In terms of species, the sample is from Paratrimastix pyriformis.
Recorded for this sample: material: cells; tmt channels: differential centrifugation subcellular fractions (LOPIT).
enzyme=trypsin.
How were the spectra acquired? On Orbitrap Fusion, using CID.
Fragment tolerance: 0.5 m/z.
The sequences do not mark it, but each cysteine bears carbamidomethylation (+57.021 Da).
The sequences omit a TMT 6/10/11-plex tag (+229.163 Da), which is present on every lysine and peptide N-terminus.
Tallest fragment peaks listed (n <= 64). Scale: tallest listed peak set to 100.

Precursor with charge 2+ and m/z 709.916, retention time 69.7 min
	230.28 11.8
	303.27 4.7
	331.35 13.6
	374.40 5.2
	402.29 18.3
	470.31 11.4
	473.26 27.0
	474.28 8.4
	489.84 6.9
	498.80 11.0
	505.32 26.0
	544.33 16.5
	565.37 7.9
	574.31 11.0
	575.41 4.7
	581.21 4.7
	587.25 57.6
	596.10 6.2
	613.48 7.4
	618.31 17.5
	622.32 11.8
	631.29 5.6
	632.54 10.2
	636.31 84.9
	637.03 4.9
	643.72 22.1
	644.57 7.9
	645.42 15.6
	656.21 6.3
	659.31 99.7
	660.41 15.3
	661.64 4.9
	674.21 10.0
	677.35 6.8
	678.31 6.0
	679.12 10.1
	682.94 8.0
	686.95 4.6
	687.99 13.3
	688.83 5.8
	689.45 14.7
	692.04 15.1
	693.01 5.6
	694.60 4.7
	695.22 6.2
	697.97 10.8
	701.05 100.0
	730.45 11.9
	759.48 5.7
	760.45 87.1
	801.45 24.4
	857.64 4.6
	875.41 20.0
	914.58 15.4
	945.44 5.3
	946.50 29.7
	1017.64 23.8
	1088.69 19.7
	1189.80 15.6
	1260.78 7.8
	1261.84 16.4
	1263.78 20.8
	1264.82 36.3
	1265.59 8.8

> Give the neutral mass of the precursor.
By the relation M = (m/z − 1.00728) × 2, M is 1417.817 Da.

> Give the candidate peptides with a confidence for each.
TAAADAALKE (0.99)

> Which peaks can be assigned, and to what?
a1 303.27
b1 331.35
a2 374.40
b2 402.29
b3 473.26
b3+i 474.28
y2 505.32
b4 544.33
y3 618.31
a5 631.29
b9^2 636.31
b5 659.31
b5+i 660.41
y4 689.45
precursor-H2O^2 701.05
b6 730.45
y5 760.45
b7 801.45
y6-H2O 857.64
y6 875.41
b8 914.58
y7 946.50
y8 1017.64
y9 1088.69